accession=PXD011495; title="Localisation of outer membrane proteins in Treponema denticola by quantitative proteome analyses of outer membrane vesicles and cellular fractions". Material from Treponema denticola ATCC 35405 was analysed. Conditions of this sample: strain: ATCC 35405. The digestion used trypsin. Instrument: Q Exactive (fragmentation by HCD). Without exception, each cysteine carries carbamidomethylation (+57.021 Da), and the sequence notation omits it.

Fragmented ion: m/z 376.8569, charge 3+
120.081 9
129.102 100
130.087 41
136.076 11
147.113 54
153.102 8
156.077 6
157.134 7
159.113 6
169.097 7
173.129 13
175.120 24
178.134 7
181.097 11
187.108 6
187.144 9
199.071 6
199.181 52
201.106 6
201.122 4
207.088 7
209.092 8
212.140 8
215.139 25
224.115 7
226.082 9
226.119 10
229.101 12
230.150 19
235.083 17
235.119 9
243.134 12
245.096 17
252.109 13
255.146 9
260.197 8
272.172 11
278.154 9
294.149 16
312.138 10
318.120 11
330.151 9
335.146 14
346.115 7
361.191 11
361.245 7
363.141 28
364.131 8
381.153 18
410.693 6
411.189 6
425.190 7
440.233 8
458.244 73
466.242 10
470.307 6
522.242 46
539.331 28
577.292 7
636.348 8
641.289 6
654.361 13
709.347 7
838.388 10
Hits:
1. LIENHPMM[Oxidation]K [0.70]
2. LIENHPM[Oxidation]MK [0.30]
Fragment matches, taking the likeliest candidate: 129.102: y1-H2O+, 130.087: y1-NH3+, 147.113: y1+, 199.181: a2+, 230.150: y2-CH4SO+, 294.149: y2+, 330.151: y5++, 361.191: y3-CH4SO+, 363.141: int(ENH-H2O), 381.153: int(ENH), 425.190: y3+, 458.244: y4-CH4SO+, 522.242: y4+, 709.347: y6-CH4SO+, 838.388: y7-CH4SO+